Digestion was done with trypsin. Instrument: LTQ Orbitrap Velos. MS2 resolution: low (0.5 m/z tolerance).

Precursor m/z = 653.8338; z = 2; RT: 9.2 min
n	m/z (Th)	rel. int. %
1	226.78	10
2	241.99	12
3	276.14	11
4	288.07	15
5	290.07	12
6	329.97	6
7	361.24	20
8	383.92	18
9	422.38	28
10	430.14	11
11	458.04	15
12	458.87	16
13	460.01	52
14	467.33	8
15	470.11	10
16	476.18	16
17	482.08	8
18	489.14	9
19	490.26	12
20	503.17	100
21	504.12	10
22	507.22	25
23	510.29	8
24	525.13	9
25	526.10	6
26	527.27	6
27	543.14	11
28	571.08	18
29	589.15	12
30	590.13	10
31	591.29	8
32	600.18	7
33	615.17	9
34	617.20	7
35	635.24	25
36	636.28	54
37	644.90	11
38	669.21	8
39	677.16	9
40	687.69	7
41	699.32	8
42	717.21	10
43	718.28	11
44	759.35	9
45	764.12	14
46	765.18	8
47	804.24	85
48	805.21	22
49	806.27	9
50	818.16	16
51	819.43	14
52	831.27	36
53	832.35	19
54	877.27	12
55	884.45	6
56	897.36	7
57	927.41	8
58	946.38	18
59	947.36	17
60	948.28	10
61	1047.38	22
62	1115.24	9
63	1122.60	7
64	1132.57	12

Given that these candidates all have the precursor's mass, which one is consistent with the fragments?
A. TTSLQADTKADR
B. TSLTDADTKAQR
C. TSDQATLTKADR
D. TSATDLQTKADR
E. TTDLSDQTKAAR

D fits best.

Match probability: 99%
Fragment matches:
290.07 → y2 +DR
489.14 → y4 +KA
718.28 → y6 +QT
831.27 → y7 +L
1047.38 → y9 +TD
476.18 → b5
589.15 → b6 +L
717.21 → b7 +Q
818.16 → b8 +T
1132.57 → b11 +KAD
241.99 → b3-H2O
458.04 → b5-H2O
571.08 → b6-H2O
699.32 → b7-H2O
361.24 → y3 or b4
946.38 → y8 or b9
644.90 → precursor-H2O(2+)
832.35 → y7 isotope